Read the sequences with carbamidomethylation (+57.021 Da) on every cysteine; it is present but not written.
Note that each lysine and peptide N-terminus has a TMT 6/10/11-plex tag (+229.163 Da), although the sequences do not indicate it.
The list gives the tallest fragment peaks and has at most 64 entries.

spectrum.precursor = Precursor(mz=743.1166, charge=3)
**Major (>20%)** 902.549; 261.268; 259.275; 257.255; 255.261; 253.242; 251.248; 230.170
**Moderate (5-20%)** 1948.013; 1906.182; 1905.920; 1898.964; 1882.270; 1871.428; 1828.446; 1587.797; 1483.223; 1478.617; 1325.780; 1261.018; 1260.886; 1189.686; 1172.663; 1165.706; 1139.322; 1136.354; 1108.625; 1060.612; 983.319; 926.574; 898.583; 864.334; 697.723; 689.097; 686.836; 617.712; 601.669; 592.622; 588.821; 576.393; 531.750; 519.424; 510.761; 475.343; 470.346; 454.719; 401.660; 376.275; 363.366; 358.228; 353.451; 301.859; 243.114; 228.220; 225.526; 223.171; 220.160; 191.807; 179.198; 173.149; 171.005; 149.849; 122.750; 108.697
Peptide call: GAPNKLQSAPTQTVK
Estimated probability: 90%
Not ruled out: none in contention
Modified residues: only the fixed ones; Chemical formula: C90[13C]12H174N23[15N]3O28; Precursor mass error: -1.1 ppm; Share of listed intensity explained: 17%; Bond coverage: 7 of 14; Order taken from the database: G1-A2, P3-K5, L6-Q7, S8-A9, P10-Q12
Annotated peaks: 902.549 = y6, 230.170 = whole tag, 376.275 = y1, 1060.612 = y8, 1325.780 = b9, 576.393 = y3, 358.228 = b2, 898.583 = a5, 926.574 = b5, 475.343 = y2

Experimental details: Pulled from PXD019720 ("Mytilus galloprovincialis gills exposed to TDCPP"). The sample analysed here came from Mytilus galloprovincialis. Conditions of this sample: run type: fraction series; material: gills; mixed conditions: control, solvent control (acetone) and TDCPP 10 µg/L at 7 and 28 days; extract: high pH reversed-phase peptide fraction; fraction: fraction 7. Digested with trypsin. Instrument = LTQ Orbitrap Elite.